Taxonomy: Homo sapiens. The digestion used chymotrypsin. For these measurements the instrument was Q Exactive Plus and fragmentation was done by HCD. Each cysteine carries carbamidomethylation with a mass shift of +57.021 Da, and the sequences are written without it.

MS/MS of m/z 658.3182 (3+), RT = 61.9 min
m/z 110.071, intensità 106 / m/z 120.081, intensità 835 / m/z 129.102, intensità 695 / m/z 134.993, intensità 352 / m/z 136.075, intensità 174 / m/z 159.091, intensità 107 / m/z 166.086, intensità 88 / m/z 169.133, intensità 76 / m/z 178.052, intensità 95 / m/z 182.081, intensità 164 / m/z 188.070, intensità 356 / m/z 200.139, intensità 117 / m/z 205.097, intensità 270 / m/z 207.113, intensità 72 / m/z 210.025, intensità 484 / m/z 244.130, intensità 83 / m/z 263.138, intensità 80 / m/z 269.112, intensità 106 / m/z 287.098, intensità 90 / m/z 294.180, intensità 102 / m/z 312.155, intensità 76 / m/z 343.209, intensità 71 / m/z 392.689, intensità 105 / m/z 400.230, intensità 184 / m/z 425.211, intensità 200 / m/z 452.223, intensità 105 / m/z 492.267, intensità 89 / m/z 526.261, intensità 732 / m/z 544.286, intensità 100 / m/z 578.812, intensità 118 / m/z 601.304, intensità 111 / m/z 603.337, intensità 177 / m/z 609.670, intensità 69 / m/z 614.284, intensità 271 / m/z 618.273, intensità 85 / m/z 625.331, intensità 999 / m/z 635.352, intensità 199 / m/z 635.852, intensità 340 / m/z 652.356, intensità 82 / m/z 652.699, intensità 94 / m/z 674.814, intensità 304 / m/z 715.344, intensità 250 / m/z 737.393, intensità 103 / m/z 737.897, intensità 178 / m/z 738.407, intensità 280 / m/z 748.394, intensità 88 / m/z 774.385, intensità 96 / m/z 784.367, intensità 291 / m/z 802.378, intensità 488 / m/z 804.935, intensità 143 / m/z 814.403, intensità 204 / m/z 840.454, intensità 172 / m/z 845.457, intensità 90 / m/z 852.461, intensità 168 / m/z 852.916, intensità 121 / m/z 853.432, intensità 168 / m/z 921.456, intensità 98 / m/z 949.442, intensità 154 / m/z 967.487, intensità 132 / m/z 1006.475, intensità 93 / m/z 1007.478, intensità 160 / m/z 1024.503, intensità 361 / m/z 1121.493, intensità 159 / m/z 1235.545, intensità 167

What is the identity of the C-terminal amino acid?
The residue is tyrosine (Y).

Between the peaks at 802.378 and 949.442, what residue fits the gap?
The residue matching the gap of 147.064 is phenylalanine (F), residue mass 147.068.

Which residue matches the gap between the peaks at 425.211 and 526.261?
That is a gap of 101.050, so it matches threonine (T) (residue mass 101.048).

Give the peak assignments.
[(182.08, "y1"), (269.11, "y2"), (425.21, "y3"), (526.26, "y4"), (625.33, "y5"), (738.41, "y6"), (852.46, "y7"), (967.49, "y8"), (1024.50, "y9"), (343.21, "b3"), (400.23, "b4"), (544.29, "b6"), (601.30, "b7"), (715.34, "b9"), (802.38, "b10"), (949.44, "b11"), (1006.48, "b12"), (1121.49, "b13"), (1235.55, "b14"), (618.27, "b14(2+)"), (674.81, "b15(2+)"), (852.92, "b18(2+)"), (1007.48, "y9-NH3"), (784.37, "b10-H2O"), (392.69, "b10-H2O(2+)"), (774.39, "a10"), (921.46, "a11"), (205.10, "int. FG"), (244.13, "int. SVG"), (287.10, "int. GDN"), (120.08, "imm F"), (136.08, "imm Y")]

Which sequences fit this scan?
RSVGGSGGGSFGDNLVTRSY, probability 0.99

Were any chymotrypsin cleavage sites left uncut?
Total missed: 2 (after F11 and L15).

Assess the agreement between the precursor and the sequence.
Against the calculated m/z of 658.3206, the error is -3.6 ppm.

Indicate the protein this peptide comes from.
Prelamin-A/C (LMNA, P02545), residues 627 to 646.

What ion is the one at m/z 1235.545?
m/z 1235.545 is assigned as b14, that is, the first 14 residues (RSVGGSGGGSFGDN), charge 1+.